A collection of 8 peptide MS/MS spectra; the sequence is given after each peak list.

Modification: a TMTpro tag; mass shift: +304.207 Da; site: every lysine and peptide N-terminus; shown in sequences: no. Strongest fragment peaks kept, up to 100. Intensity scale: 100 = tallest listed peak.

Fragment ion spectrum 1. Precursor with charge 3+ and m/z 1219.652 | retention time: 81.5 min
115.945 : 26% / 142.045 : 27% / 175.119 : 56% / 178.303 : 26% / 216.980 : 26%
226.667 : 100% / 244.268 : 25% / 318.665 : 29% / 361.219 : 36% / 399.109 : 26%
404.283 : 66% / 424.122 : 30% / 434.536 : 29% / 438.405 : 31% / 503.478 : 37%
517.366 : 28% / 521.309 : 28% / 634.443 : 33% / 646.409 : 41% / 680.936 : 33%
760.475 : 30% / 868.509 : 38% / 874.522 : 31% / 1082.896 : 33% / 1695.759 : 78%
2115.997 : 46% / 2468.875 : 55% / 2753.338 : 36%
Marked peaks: 175.119 = y1 | 361.219 = y3 | 1695.759 = y15 | 404.283 = b1 | 517.366 = b2 | 646.409 = b3 | 874.522 = b5 | 760.475 = b8(2+) | 868.509 = b10(2+)
Putative peptide: VLELDNVKSEIIPMFSNLASDEQDSVR, probable

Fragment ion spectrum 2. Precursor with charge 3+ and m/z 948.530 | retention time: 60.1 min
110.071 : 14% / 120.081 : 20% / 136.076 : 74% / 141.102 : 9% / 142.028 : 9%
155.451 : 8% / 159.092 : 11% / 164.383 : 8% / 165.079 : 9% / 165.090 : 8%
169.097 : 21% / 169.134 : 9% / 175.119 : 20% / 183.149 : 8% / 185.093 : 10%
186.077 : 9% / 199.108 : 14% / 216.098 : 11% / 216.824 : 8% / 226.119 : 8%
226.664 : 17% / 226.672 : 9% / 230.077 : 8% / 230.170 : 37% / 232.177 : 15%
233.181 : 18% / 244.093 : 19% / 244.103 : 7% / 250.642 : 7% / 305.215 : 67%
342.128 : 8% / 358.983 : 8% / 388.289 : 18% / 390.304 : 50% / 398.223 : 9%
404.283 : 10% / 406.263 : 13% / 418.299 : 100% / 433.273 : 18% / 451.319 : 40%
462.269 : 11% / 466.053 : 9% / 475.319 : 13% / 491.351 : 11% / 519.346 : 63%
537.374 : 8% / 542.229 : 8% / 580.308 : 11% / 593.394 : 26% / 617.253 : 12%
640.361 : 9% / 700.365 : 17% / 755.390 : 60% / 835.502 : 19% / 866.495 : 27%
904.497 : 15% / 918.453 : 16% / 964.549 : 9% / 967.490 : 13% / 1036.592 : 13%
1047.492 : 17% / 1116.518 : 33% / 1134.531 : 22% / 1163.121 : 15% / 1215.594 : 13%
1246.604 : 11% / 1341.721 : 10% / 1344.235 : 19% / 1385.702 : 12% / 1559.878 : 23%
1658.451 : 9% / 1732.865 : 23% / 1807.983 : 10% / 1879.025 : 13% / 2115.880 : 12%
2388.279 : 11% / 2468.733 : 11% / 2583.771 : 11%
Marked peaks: 451.319 = y1 | 593.394 = y3 | 1559.878 = y12 | 1807.983 = y14 | 904.497 = y14(2+) | 1879.025 = y15 | 1163.121 = y19(2+) | 418.299 = b1 | 519.346 = b2 | 866.495 = b5 | 1036.592 = b7 | 390.304 = a1 | 491.351 = a2 | 244.093 = internal GDA | 120.081 = imm F | 136.076 = imm Y | 305.215 = whole tag
Putative peptide: ITPSYVAFTPEGERLIGDAAK, probable

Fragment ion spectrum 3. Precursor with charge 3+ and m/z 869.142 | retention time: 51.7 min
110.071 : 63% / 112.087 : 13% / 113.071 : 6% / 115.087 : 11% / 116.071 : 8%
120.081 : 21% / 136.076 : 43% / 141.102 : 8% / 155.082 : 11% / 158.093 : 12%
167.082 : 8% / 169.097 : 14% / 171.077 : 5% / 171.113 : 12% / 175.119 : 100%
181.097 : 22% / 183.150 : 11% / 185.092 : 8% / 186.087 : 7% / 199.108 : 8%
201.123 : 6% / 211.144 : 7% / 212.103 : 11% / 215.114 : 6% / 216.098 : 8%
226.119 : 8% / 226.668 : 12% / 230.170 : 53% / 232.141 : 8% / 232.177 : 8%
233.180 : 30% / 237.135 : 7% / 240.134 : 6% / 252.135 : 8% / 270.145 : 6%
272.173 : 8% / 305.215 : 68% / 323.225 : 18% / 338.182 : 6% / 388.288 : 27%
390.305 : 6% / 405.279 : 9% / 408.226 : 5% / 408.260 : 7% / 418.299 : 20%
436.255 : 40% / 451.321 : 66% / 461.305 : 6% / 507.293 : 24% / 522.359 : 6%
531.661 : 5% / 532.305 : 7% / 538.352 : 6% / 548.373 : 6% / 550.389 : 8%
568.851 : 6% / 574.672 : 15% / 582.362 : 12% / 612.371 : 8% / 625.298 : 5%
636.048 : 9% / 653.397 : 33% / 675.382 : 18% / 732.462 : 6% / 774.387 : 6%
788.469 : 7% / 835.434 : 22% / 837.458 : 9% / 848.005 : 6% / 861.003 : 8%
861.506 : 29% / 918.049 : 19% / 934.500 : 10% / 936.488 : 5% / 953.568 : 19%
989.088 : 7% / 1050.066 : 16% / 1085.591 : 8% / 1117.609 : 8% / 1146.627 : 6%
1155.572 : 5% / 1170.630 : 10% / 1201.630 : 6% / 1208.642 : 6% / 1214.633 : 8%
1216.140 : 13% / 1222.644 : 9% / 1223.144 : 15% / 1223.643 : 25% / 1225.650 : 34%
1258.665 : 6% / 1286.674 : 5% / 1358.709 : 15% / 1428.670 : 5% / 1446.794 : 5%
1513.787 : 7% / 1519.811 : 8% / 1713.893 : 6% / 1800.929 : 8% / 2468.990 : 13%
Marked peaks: 175.119 = y1 | 625.298 = y5 | 835.434 = y7 | 934.500 = y8 | 837.458 = y15(2+) | 1050.066 = y20(2+) | 1085.591 = y21(2+) | 436.255 = b1 | 507.293 = b2 | 675.382 = b4 | 788.469 = b5 | 1117.609 = b9 | 1216.140 = b21(2+) | 158.093 = y1-17 | 1170.630 = y10-17 | 1358.709 = y12-17 | 1713.893 = y16-17 | 1800.929 = y17-17 | 408.260 = a1 | 216.098 = internal SGA | 240.134 = internal APA | 112.087 = imm R-17 | 136.076 = imm Y | 305.215 = whole tag
Putative peptide: MAPALSGANLTSPRVPLSAYER, probable

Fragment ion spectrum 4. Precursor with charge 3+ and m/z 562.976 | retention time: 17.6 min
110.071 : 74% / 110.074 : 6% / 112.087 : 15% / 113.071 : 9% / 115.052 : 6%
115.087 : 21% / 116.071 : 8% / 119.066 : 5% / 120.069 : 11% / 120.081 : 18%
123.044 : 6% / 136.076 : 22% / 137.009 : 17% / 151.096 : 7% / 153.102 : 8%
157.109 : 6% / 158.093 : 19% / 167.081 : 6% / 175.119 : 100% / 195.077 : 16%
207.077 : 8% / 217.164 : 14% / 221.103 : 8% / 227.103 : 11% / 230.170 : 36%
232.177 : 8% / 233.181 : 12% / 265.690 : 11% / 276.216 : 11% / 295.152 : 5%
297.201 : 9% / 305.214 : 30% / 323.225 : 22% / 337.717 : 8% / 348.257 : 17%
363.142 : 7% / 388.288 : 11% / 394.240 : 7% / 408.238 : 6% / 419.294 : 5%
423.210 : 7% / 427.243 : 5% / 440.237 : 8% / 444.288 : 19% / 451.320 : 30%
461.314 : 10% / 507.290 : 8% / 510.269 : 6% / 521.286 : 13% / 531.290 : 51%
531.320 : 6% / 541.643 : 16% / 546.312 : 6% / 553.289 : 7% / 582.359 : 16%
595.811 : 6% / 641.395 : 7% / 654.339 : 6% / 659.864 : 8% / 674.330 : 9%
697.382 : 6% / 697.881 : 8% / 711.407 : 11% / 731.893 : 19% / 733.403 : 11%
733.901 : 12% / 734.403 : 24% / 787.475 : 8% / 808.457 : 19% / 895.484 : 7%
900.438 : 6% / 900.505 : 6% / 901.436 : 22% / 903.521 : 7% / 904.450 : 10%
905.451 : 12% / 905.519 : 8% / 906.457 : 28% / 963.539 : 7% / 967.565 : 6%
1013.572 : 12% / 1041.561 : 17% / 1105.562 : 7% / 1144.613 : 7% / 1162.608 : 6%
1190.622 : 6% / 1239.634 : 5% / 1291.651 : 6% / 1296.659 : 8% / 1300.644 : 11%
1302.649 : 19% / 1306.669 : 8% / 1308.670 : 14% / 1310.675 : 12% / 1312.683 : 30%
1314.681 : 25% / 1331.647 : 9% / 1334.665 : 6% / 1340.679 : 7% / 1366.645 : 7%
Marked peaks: 451.320 = y1 | 582.359 = y2 | 711.407 = y3 | 808.457 = y4 | 895.484 = y5 | 461.314 = b1 | 440.237 = b5(2+) | 1105.562 = b7 | 553.289 = b7(2+) | 1162.608 = y8-64 | 1041.561 = b7-64 | 541.643 = p-64(3+) | 112.087 = imm R-17 | 305.214 = whole tag
Putative peptide: RPM[Oxidation]SSPEMK, probable

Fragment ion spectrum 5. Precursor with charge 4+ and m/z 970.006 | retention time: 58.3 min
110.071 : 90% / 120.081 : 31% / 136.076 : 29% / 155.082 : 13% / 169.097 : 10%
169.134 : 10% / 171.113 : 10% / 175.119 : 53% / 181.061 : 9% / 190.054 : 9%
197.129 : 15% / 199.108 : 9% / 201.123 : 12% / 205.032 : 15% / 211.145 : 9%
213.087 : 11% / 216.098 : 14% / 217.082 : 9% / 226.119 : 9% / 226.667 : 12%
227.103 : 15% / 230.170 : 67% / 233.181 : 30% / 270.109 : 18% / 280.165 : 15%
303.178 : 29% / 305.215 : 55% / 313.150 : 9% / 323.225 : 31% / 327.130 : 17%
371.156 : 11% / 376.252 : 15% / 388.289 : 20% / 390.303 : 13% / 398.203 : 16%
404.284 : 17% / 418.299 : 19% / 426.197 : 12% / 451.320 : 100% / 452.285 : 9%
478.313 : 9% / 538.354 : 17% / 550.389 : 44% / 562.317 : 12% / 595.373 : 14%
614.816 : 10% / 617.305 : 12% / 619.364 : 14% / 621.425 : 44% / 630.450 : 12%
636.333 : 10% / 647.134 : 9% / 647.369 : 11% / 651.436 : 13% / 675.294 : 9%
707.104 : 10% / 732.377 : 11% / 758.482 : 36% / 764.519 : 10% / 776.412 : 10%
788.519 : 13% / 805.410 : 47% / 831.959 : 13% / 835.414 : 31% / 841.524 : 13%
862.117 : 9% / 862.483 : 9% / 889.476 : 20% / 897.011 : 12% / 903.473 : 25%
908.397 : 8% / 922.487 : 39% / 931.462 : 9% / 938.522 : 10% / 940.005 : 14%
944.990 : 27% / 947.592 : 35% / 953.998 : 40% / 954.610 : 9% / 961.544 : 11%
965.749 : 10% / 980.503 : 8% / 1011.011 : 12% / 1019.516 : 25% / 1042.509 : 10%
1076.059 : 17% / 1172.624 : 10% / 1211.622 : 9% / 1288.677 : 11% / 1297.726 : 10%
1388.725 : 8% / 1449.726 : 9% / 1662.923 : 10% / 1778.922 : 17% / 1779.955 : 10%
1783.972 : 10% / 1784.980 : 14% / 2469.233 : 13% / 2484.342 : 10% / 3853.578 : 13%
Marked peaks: 451.320 = y1 | 550.389 = y2 | 621.425 = y3 | 758.482 = y4 | 835.414 = b5 | 805.410 = b12(2+) | 903.473 = b14(2+) | 953.998 = b15(2+) | 1019.516 = b16(2+) | 1076.059 = b17(2+) | 841.524 = y5-64 | 954.610 = y6-64 | 1662.923 = y14-64 | 1172.624 = b8-17 | 944.990 = b15-18(2+) | 1011.011 = b16-17(2+) | 965.749 = p-17(4+) | 270.109 = internal PGD | 327.130 = internal PGDG | 426.197 = internal PGDGV | 110.071 = imm H | 120.081 = imm F | 305.215 = whole tag
Putative peptide: SQAEDVRVEGSFPVTMLPGDGVGPELM[Oxidation]HAVK, probable

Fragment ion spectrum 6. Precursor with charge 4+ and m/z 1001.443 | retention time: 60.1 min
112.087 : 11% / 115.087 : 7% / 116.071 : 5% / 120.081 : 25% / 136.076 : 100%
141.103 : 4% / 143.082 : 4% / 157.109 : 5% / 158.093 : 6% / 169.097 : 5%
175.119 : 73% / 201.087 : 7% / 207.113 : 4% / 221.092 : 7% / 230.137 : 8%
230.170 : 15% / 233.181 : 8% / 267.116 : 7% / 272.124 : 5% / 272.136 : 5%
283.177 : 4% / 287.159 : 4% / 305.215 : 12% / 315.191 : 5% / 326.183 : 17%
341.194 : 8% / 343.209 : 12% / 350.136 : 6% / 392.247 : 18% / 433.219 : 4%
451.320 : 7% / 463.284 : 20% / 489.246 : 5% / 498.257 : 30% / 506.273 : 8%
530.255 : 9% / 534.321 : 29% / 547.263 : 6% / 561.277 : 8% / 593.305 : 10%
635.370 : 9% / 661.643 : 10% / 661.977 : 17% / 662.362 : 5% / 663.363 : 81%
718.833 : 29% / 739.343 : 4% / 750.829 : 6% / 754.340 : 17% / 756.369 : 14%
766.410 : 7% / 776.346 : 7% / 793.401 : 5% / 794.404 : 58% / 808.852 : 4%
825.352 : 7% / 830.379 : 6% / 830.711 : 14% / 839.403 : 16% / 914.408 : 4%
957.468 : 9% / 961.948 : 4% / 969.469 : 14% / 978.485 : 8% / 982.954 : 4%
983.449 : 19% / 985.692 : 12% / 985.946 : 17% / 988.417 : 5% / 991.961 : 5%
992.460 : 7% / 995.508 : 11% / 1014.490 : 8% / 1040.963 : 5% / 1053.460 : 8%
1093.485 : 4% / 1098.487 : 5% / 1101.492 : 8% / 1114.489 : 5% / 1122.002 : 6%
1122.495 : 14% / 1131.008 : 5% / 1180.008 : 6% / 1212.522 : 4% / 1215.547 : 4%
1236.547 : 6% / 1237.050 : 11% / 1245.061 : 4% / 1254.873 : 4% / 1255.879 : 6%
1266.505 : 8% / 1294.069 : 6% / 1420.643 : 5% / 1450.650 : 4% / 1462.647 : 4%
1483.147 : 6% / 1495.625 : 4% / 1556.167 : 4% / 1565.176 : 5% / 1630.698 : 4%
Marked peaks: 175.119 = y1 | 343.209 = y3 | 506.273 = y4 | 593.305 = y5 | 756.369 = y6 | 530.255 = y8(2+) | 750.829 = y11(2+) | 392.247 = b1 | 463.284 = b2 | 534.321 = b3 | 663.363 = b4 | 794.404 = b5 | 957.468 = b6 | 1014.490 = b7 | 1450.650 = b11 | 157.109 = y1-18 | 158.093 = y1-17 | 326.183 = y3-17 | 489.246 = y4-17 | 739.343 = y6-17 | 839.403 = y7-64 | 995.508 = y8-64 | 498.257 = y8-64(2+) | 718.833 = y11-64(2+) | 635.370 = a4 | 766.410 = a5 | 115.087 = internal AA-28 | 141.103 = internal PA-28 | 143.082 = internal AA | 169.097 = internal PA | 201.087 = internal AE | 221.092 = internal YG | 272.124 = internal AAE | 272.136 = internal RD | 350.136 = internal SFD | 547.263 = internal DFQR | 112.087 = imm R-17 | 120.081 = imm F | 136.076 = imm Y | 305.215 = whole tag
Putative peptide: SAAEMYGSSFDLDYDFQRDYYDRM[Oxidation]YSYPAR, confident

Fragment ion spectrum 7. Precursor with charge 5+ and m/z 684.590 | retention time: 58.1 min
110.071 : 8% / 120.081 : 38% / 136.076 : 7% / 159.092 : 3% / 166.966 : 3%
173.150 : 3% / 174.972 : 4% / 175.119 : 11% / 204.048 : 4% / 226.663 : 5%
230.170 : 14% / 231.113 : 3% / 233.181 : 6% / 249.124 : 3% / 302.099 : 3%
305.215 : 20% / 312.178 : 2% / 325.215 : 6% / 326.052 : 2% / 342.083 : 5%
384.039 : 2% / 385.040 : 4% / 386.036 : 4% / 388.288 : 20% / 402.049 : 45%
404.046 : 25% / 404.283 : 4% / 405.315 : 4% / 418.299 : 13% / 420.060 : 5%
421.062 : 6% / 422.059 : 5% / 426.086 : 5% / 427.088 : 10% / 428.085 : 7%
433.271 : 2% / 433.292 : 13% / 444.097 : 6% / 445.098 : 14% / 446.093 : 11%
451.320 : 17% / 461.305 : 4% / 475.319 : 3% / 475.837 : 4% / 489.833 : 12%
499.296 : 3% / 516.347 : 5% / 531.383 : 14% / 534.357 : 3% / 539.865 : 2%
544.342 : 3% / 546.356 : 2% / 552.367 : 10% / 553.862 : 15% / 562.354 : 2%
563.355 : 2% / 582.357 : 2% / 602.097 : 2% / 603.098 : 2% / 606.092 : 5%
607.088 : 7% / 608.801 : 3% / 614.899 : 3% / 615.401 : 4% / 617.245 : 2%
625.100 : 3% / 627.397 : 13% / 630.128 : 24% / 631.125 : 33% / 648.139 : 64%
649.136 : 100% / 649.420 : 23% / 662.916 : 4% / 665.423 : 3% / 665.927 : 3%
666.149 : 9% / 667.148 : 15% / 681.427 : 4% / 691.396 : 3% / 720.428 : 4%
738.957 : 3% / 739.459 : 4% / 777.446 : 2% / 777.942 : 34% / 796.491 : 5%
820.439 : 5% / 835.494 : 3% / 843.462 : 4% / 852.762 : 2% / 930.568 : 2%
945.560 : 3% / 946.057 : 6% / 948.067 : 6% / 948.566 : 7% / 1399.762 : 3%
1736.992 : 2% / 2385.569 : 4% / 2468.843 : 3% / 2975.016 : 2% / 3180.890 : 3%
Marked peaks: 451.320 = y1 | 552.367 = y2 | 649.420 = y3 | 325.215 = y3(2+) | 796.491 = y4 | 614.899 = y5(2+) | 665.423 = y6(2+) | 738.957 = y7(2+) | 433.292 = b2(2+) | 489.833 = b3(2+) | 553.862 = b4(2+) | 627.397 = b5(2+) | 662.916 = b6(2+) | 720.428 = b7(2+) | 777.942 = b8(2+) | 843.462 = b9(2+) | 534.357 = y2-18 | 302.099 = internal ADD | 681.427 = internal FTK | 120.081 = imm F | 305.215 = whole tag | 615.401 = y5(2+) M+1 | 665.927 = y6(2+) M+1 | 739.459 = y7(2+) M+1
Putative peptide: KQIQFADDMQEFTKFPTK, confident

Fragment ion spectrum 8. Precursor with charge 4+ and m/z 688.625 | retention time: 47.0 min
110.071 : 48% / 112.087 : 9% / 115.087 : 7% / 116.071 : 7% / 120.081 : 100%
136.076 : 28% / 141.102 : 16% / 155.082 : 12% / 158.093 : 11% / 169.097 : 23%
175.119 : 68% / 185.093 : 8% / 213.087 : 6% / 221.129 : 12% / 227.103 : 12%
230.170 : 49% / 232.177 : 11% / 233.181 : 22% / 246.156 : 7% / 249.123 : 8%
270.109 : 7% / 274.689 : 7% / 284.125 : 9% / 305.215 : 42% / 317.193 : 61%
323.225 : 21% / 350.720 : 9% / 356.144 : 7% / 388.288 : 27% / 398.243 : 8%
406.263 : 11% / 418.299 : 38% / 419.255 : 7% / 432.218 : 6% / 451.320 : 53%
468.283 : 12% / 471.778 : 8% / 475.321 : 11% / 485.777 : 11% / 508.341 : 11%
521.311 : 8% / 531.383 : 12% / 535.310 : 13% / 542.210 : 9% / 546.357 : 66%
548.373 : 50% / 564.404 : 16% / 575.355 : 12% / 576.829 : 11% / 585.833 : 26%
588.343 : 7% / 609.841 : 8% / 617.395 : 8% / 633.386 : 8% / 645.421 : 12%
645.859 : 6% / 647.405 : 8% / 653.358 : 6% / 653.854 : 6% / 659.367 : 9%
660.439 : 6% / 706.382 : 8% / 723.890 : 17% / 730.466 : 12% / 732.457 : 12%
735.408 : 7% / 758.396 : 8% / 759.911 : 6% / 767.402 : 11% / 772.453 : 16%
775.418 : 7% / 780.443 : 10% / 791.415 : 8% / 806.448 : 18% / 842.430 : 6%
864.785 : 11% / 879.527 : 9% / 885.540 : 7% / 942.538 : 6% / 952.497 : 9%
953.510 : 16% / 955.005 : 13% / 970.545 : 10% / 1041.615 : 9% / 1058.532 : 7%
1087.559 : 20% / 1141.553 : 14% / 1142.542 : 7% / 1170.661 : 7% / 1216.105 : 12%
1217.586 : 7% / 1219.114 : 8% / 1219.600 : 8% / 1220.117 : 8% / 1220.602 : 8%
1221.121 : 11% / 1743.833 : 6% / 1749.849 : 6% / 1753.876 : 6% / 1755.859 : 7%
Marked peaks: 175.119 = y1 | 246.156 = y2 | 317.193 = y3 | 432.218 = y4 | 468.283 = y6(2+) | 609.841 = y9(2+) | 653.358 = y10(2+) | 791.415 = y12(2+) | 970.545 = b6 | 485.777 = b6(2+) | 535.310 = b7(2+) | 1170.661 = b8 | 585.833 = b8(2+) | 659.367 = b9(2+) | 723.890 = b10(2+) | 767.402 = b11(2+) | 158.093 = y1-17 | 588.343 = b3-17 | 735.408 = b4-17 | 806.448 = b5-17 | 953.510 = b6-17 | 576.829 = b8-18(2+) | 758.396 = b11-18(2+) | 284.125 = internal PAD | 112.087 = imm R-17 | 120.081 = imm F | 305.215 = whole tag | 653.854 = y10(2+) M+1
Putative peptide: SRGFAFVTFESPADAKDAAR, confident

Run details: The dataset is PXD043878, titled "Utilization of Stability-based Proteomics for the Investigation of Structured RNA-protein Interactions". The material is from Homo sapiens. Experimental condition: strain: LNCaP; material: nuclear lysate. Digestion of the proteins employed trypsin. Tandem mass spectra were obtained on Orbitrap Exploris 480 by means of HCD fragmentation.